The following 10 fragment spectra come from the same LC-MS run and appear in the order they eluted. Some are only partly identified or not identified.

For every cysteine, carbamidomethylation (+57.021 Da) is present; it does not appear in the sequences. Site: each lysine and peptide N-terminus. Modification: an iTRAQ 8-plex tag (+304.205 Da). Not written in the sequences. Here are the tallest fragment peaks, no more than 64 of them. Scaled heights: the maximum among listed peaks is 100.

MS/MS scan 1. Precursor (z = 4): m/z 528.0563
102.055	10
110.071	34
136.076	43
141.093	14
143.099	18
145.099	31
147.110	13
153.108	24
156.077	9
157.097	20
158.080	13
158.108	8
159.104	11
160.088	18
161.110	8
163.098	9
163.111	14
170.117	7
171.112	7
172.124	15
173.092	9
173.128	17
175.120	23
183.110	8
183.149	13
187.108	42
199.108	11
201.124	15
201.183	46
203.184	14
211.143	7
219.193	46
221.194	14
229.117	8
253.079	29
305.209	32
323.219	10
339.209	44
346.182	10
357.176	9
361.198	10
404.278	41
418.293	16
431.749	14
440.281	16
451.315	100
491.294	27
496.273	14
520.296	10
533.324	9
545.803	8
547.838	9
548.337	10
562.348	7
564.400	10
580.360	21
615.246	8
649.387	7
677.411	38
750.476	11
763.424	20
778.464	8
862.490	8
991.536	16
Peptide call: VSGTNVEVAAVTPEK
How sure: 99%
Not ruled out: -
Mass error: +1.1 ppm | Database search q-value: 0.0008 | Neutral mass: 2108.196 Da
Matched peaks: 451.315 is y_1 | 339.209 is y_3^2 | 404.278 is b_1 | 677.411 is y_3 | 580.360 is y_2 | 763.424 is b_5 | 991.536 is b_7 | 548.337 is b_3 | 102.055 is immonium E | 862.490 is b_6 | 778.464 is y_4 | 562.348 is y_2-H2O | 649.387 is b_4

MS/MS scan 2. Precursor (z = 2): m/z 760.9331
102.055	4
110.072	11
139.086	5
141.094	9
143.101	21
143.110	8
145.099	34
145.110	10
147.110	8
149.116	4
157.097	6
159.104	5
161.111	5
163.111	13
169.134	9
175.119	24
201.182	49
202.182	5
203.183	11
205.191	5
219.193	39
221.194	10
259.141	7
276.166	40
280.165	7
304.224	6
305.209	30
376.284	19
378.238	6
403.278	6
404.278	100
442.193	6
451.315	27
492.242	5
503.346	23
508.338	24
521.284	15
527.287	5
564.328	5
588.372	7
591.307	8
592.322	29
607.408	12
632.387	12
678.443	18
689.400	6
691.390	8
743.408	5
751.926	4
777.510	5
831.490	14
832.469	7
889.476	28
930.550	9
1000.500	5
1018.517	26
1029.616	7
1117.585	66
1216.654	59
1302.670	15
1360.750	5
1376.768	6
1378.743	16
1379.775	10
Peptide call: VVEGAAVVSETR
How sure: 99%
Not ruled out: -
Mass error: +0.2 ppm | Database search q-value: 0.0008 | Neutral mass: 1519.852 Da
Matched peaks: 404.278 is b_1 | 1117.585 is y_11 | 276.166 is y_2 | 889.476 is y_9 | 1018.517 is y_10 | 175.119 is y_1 | 503.346 is b_2 | 376.284 is a_1 | 831.490 is b_6 | 632.387 is b_3 | 930.550 is b_7 | 591.307 is y_5 | 259.141 is y_2-NH3 | 1029.616 is b_8 | 832.469 is y_8 | 492.242 is y_4 | 743.408 is y_7-H2O | 1000.500 is y_10-H2O | 102.055 is immonium E | 751.926 is precursor-H2O^2

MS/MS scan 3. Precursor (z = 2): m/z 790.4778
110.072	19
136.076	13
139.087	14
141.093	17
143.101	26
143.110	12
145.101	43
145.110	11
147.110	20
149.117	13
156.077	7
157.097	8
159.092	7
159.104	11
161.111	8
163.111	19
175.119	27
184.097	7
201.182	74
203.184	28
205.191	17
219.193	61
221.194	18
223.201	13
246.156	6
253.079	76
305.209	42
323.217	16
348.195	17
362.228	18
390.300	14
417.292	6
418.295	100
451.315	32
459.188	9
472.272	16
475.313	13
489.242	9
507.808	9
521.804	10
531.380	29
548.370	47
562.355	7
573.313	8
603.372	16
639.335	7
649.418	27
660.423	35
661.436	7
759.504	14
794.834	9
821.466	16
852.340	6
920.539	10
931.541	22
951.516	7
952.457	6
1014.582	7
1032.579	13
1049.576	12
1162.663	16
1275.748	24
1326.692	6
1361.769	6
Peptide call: LIEVGDTPK
How sure: 50%
Not ruled out: IIEVGDTPK (50%)
Leucine and isoleucine cannot be told apart here.
Neutral mass: 1578.941 Da
Matched peaks (top candidate): 418.295 is b_1 | 548.370 is y_2 | 660.423 is b_3 | 451.315 is y_1 | 531.380 is b_2 | 649.418 is y_3 | 931.541 is b_6 | 1162.663 is y_8 | 821.466 is y_5 | 390.300 is a_1 | 1032.579 is b_7 | 1049.576 is y_7 | 920.539 is y_6 | 573.313 is y_8-NH3^2 | 1014.582 is b_7-H2O

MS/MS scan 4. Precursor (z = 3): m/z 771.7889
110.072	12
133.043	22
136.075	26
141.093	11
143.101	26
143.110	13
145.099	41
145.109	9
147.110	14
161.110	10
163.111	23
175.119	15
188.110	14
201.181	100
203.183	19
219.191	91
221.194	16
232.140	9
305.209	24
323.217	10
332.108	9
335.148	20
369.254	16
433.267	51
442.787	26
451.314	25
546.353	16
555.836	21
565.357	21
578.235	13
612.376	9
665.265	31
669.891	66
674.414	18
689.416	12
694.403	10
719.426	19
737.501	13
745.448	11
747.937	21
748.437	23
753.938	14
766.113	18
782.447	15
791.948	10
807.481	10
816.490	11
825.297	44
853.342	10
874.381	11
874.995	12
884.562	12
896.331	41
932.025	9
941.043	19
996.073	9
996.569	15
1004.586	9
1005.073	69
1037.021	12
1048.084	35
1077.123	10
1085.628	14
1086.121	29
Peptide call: QLQAAKEELENK
How sure: 99%
Not ruled out: -
Mass error: -0.8 ppm | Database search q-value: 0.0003 | Neutral mass: 2312.345 Da
Matched peaks: 433.267 is b_1 | 451.314 is y_1 | 305.209 is cleaved tag | 565.357 is y_2 | 941.043 is y_11^2 | 766.113 is precursor-NH3^3 | 674.414 is b_3 | 546.353 is b_2 | 753.938 is b_8^2 | 689.416 is b_7^2 | 874.995 is b_10^2 | 816.490 is b_5 | 745.448 is b_4 | 694.403 is y_3 | 807.481 is y_4 | 932.025 is b_11^2

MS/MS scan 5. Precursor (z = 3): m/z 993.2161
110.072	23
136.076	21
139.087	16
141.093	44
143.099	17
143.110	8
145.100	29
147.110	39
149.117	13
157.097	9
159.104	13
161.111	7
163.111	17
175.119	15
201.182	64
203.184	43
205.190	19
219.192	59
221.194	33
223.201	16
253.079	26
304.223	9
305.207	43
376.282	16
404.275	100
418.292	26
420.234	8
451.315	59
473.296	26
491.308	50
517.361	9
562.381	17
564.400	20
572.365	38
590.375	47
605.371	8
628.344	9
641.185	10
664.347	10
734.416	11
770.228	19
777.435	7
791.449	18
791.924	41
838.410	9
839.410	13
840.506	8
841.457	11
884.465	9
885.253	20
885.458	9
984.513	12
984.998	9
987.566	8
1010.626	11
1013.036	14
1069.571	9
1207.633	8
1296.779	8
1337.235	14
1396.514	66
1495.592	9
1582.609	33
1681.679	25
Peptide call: TEELKEEDVGTGAGLFEIK
How sure: 99%
Not ruled out: -
Mass error: -5.3 ppm | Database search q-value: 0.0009 | Neutral mass: 2976.626 Da
Matched peaks: 451.315 is y_1 | 791.924 is b_8^2 | 564.400 is y_2 | 1013.036 is b_14^2 | 984.513 is b_13^2 | 734.416 is b_7^2 | 1010.626 is y_6 | 841.457 is b_9^2 | 664.347 is b_3 | 1069.571 is b_15^2 | 1207.633 is b_17^2 | 840.506 is y_4 | 605.371 is b_5^2 | 777.435 is b_4

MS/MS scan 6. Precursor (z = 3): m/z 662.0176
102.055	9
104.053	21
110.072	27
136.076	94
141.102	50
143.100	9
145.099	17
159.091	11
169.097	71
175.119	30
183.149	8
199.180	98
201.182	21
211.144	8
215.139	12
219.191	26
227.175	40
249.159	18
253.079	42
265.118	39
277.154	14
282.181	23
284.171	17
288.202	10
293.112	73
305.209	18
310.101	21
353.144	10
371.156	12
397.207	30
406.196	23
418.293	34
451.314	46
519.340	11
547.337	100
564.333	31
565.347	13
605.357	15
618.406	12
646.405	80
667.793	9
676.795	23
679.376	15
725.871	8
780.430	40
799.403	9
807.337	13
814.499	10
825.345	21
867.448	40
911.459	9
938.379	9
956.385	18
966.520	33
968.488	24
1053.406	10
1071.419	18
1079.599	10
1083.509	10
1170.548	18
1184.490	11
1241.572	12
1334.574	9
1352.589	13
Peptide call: LEVPASDGMTDYLIR
How sure: 99%
Not ruled out: -
Mass error: +1.0 ppm | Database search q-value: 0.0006 | Neutral mass: 1983.031 Da
Matched peaks: 547.337 is b_2 | 136.076 is immonium Y | 646.405 is b_3 | 780.430 is y_6 | 418.293 is b_1 | 397.207 is EVPA internal | 175.119 is y_1 | 968.488 is y_8 | 104.053 is immonium M | 305.209 is cleaved tag | 1170.548 is y_10 | 679.376 is y_5 | 371.156 is PASD internal | 618.406 is a_3 | 1241.572 is y_11 | 519.340 is a_2 | 288.202 is y_2 | 814.499 is b_5 | 1083.509 is y_9 | 102.055 is immonium E | 911.459 is y_7

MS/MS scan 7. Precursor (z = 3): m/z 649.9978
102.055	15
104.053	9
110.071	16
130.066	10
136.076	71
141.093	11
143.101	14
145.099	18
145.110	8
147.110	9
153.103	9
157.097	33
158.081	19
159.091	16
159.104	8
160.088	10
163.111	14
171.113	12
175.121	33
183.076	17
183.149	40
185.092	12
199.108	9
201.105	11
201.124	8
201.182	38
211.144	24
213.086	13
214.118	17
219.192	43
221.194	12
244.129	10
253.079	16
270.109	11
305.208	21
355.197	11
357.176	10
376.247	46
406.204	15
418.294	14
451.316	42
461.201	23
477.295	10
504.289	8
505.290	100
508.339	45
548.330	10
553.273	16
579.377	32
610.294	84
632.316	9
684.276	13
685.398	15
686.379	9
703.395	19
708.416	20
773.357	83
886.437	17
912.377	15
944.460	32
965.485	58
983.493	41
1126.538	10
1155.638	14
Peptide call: AEPTFDPLYGFSSGR
How sure: 99%
Not ruled out: -
Mass error: +1.8 ppm | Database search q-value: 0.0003 | Neutral mass: 1946.972 Da
Matched peaks: 505.290 is b_2 | 610.294 is y_6 | 773.357 is y_7 | 136.076 is immonium Y | 965.485 is b_6 | 376.247 is b_1 | 983.493 is y_9 | 183.149 is PL-CO internal | 175.121 is y_1 | 211.144 is PL internal | 461.201 is PTFD internal | 703.395 is b_4 | 886.437 is y_8 | 553.273 is y_5 | 406.204 is y_4 | 102.055 is immonium E | 213.086 is DP internal | 171.113 is PT-CO internal | 185.092 is DP-CO internal | 160.088 is y_3^2 | 477.295 is a_2 | 199.108 is PT internal

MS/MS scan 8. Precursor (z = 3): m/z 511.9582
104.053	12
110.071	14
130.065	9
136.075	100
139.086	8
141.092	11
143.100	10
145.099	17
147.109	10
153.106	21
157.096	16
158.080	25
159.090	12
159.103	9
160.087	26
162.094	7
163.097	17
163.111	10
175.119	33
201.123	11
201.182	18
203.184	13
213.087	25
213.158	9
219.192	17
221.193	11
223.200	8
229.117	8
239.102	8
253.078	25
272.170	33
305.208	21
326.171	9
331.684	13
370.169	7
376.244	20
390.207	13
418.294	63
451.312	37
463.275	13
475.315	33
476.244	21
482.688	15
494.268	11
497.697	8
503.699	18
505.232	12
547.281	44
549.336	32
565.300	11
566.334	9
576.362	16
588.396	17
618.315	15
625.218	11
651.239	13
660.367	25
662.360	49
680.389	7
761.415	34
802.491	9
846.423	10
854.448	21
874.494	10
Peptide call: LMPDIIATAER
How sure: 99%
Not ruled out: -
Mass error: -0.7 ppm | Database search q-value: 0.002 | Neutral mass: 1532.853 Da
Matched peaks: 418.294 is b_1 | 547.281 is y_5 | 761.415 is b_4 | 175.119 is y_1 | 549.336 is b_2 | 660.367 is y_6 | 476.244 is y_4 | 104.053 is immonium M | 874.494 is b_5 | 326.171 is PDI internal

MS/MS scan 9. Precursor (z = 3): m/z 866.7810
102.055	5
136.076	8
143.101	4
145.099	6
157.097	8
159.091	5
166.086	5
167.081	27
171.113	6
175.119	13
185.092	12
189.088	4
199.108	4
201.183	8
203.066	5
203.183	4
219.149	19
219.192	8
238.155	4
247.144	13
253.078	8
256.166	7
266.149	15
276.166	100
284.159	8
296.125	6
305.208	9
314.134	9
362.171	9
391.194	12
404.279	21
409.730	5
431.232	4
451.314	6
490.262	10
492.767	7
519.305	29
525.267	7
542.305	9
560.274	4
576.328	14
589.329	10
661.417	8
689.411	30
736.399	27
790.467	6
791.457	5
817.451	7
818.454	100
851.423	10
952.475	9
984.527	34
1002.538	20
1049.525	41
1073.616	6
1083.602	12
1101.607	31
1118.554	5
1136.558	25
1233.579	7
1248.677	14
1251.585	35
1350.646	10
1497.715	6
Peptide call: VDGLEPSVFVDSPTDFVVDTR
How sure: 99%
Not ruled out: -
Mass error: +1.7 ppm | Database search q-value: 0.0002 | Neutral mass: 2597.321 Da
Matched peaks: 818.454 is b_5 | 276.166 is y_2 | 1049.525 is y_9 | 1251.585 is y_11 | 984.527 is b_7-H2O | 1101.607 is b_8 | 689.411 is b_4 | 519.305 is b_2 | 736.399 is y_6 | 167.081 is PS-H2O internal | 1136.558 is y_10 | 404.279 is b_1 | 1002.538 is b_7 | 219.149 is VF-CO internal | 266.149 is PSV-H2O internal | 576.328 is b_3 | 1248.677 is b_9 | 175.119 is y_1 | 247.144 is VF internal | 1083.602 is b_8-H2O | 185.092 is PS internal | 391.194 is y_3 | 1350.646 is y_12 | 851.423 is y_7 | 490.262 is y_4 | 589.329 is y_5 | 362.171 is FVD internal | 314.134 is EPS internal | 952.475 is y_8 | 157.097 is PS-CO internal | 284.159 is PSV internal | 661.417 is a_4 | 525.267 is y_9^2 | 1233.579 is y_11-H2O | 1073.616 is a_8 | 296.125 is EPS-H2O internal | 1497.715 is y_13 | 171.113 is GL internal | 102.055 is immonium E | 203.066 is DS internal | 1118.554 is y_10-H2O | 431.232 is PSVF internal | 560.274 is y_10-NH3^2 | 199.108 is PT internal

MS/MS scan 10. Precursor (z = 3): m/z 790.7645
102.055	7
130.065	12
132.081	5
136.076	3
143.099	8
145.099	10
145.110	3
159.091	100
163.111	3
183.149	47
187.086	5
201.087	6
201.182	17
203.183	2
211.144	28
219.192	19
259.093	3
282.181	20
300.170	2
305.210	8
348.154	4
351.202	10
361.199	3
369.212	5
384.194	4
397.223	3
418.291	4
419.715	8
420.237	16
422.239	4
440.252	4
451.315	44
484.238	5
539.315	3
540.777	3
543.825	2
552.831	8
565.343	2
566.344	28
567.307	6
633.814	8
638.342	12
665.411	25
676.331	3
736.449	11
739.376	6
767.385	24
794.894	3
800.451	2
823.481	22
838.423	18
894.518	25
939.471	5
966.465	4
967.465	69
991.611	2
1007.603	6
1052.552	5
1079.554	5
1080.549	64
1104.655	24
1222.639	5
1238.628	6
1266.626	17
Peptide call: DFAEAELWPIASAVDK
How sure: 99%
Not ruled out: -
Mass error: -0.5 ppm | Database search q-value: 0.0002 | Neutral mass: 2369.272 Da
Matched peaks: 159.091 is immonium W | 967.465 is b_6 | 1080.549 is b_7 | 183.149 is PI-CO internal | 451.315 is y_1 | 211.144 is PI internal | 566.344 is y_2 | 665.411 is y_3 | 894.518 is y_6 | 1104.655 is y_8 | 767.385 is b_4 | 823.481 is y_5 | 282.181 is PIA internal | 838.423 is b_5 | 1266.626 is b_8 | 420.237 is b_1 | 638.342 is b_3 | 736.449 is y_4 | 552.831 is y_8^2 | 305.210 is cleaved tag | 102.055 is immonium E | 567.307 is b_2 | 201.087 is AE internal | 1007.603 is y_7 | 1238.628 is a_8 | 939.471 is a_6 | 369.212 is PIAS internal | 1052.552 is a_7 | 440.252 is PIASA internal | 348.154 is FAE internal | 539.315 is a_2 | 397.223 is LWP internal | 300.170 is LW internal | 543.825 is y_8-H2O^2

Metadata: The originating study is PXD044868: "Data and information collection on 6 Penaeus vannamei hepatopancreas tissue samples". The sample analysed here came from Penaeus vannamei. Experimental condition: material: hepatopancreas; treatment: white spot syndrome virus infection; time: 12 h post infection. The proteins had been digested by trypsin. MS instrument: Q Exactive HF.